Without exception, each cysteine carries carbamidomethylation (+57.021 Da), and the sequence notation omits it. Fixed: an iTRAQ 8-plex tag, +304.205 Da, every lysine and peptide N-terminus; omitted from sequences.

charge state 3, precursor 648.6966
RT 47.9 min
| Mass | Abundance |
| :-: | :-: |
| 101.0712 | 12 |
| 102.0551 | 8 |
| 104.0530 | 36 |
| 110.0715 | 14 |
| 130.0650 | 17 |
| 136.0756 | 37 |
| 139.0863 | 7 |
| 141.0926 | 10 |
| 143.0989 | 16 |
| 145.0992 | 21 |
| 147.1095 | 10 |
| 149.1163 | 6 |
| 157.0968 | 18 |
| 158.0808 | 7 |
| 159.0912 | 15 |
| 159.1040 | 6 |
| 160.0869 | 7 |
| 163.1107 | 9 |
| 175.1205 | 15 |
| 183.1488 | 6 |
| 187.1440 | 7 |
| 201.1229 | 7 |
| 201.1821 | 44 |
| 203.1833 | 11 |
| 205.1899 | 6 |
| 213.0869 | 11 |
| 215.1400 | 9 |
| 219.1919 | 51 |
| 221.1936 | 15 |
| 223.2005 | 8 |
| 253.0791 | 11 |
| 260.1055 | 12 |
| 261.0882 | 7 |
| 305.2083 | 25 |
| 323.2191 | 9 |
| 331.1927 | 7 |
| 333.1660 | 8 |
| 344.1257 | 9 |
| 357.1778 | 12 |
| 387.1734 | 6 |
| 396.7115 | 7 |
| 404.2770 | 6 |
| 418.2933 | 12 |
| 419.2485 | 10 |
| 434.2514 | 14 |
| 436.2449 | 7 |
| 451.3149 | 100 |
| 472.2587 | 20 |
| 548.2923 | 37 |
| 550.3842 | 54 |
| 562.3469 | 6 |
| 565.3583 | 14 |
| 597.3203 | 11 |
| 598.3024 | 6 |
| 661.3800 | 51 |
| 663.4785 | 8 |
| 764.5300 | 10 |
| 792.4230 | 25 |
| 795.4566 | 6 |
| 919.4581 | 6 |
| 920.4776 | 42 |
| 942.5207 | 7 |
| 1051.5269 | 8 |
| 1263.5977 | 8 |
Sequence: NEIMQMETLVK (0.99)
Elemental formula: C70[13C]14H146N20[15N]2O25S2 | Precursor error: -0.1 ppm | Intensity explained: 40% | Bond coverage: 10 of 10 | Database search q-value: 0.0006 | Protein: Uncharacterized protein (C7M84_012126, A0A423SZL6) | Position in protein: 684-694 | Organism: Penaeus vannamei | Stretches of unproven order: none
Ions assigned: 451.3149 = y(1); 550.3842 = y(2); 663.4785 = y(3); 764.5300 = y(4); 419.2485 = b(1); 548.2923 = b(2); 661.3800 = b(3); 792.4230 = b(4); 920.4776 = b(5); 1051.5269 = b(6); 1263.5977 = b(8)-18; 101.0712 = imm. Q; 102.0551 = imm. E; 104.0530 = imm. M

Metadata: The material is from Penaeus vannamei. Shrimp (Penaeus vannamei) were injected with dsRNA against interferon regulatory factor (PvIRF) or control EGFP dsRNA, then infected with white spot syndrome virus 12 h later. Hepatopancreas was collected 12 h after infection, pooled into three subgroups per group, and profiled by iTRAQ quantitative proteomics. The digesting enzyme was trypsin. The mass spectrometer was Q Exactive HF.